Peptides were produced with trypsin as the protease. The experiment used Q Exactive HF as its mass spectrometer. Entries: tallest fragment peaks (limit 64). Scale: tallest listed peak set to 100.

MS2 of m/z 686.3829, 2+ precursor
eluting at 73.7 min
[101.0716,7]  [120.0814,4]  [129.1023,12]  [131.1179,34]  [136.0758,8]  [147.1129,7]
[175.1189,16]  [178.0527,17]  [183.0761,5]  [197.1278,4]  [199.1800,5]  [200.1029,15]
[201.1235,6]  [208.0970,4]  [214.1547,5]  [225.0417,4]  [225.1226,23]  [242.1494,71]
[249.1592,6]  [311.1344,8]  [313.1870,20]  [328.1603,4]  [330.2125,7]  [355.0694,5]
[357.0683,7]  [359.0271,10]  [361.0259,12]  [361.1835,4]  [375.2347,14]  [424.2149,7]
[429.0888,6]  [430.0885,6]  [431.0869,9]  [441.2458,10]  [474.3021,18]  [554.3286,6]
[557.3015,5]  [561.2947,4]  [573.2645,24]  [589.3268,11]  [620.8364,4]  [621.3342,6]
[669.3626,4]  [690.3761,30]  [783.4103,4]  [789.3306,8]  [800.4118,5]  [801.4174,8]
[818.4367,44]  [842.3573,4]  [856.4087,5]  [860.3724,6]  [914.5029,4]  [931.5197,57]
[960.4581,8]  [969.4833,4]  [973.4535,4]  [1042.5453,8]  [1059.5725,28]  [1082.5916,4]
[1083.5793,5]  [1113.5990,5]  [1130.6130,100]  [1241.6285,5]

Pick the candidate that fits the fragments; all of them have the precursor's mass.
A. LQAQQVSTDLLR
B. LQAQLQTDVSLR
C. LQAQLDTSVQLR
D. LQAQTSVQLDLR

B, sequence LQAQLQTDVSLR. Totals of matched b and y ions: 7 for A, 13 for B, 10 for C and 7 for D.

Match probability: 99%
Ions assigned: 101.0716: imm(Q), 175.1189: y1+, 200.1029: QA internal, 201.1235: SL internal, 214.1547: a2+, 225.1226: b2-NH3+, 242.1494: b2+, 313.1870: b3+, 328.1603: QAQ internal, 375.2347: y3+, 424.2149: b4-NH3+, 441.2458: b4+, 474.3021: y4+, 554.3286: b5+, 557.3015: y10-NH3++, 589.3268: y5+, 620.8364: y11-H2O++, 621.3342: y11-H2O++ M+1, 690.3761: y6+, 818.4367: y7+, 931.5197: y8+, 1042.5453: y9-NH3+, 1059.5725: y9+, 1130.6130: y10+